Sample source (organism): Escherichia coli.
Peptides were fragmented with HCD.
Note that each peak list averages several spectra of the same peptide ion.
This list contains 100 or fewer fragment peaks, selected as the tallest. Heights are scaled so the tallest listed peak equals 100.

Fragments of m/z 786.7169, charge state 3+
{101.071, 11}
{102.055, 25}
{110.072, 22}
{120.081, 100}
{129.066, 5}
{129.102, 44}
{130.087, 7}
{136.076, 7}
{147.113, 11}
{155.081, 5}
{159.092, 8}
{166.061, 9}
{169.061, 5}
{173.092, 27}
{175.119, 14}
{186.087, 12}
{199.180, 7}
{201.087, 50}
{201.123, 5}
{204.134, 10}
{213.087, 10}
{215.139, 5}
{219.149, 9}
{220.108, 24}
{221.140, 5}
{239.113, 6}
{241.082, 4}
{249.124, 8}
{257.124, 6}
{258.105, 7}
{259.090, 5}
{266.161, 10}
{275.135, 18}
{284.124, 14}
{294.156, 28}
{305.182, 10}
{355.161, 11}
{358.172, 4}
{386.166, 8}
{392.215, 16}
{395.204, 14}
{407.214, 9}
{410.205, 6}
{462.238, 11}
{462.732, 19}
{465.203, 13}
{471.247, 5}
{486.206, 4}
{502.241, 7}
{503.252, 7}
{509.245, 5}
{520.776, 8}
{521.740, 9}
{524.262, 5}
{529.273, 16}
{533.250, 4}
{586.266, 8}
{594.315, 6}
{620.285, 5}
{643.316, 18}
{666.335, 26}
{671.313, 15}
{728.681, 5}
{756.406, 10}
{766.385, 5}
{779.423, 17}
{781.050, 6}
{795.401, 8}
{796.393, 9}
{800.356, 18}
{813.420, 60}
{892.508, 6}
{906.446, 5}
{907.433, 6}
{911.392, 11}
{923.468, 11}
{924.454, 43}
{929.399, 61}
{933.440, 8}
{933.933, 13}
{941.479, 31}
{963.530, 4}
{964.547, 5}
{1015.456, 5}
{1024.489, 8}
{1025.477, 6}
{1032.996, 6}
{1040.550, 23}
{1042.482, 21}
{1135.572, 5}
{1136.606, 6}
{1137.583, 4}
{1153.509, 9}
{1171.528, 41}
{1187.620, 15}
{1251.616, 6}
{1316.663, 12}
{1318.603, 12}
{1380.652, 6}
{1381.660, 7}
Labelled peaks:
147.113 → y(1)
204.134 → y(2)
305.182 → y(3)
392.215 → y(4)
529.273 → y(5)
643.316 → y(6)
756.406 → y(7)
813.420 → y(8)
407.214 → y(8)++
941.479 → y(9)
471.247 → y(9)++
1040.550 → y(10)
520.776 → y(10)++
1187.620 → y(11)
594.315 → y(11)++
1316.663 → y(12)
1032.996 → y(18)++
294.156 → b(2)
395.204 → b(3)
671.313 → b(5)
800.356 → b(6)
929.399 → b(7)
465.203 → b(7)++
1042.482 → b(8)
521.740 → b(8)++
1171.528 → b(9)
586.266 → b(9)++
1318.603 → b(10)
129.102 → y(1)-H2O
130.087 → y(1)-NH3
796.393 → y(8)-NH3
923.468 → y(9)-H2O
924.454 → y(9)-NH3
462.238 → y(9)-H2O++
462.732 → y(9)-NH3++
524.262 → b(4)-H2O
911.392 → b(7)-H2O
1153.509 → b(9)-H2O
266.161 → a(2)
186.087 → internal-QG
241.082 → internal-EE-H2O
249.124 → internal-TF
259.090 → internal-EE
101.071 → imm(Q)
102.055 → imm(E)
110.072 → imm(H)
120.081 → imm(F)
Call: VH(+57.02)TFEEEIEFVQGLNHSTGK
Conf.: 75%
Not ruled out: (+57.02)-VHTFEEEIEFVQGLNHSTGK - 25%
Protein: Glycerophosphodiester phosphodiesterase, periplasmic (glpQ, P09394) | Location: 145-164 | Organism: Escherichia coli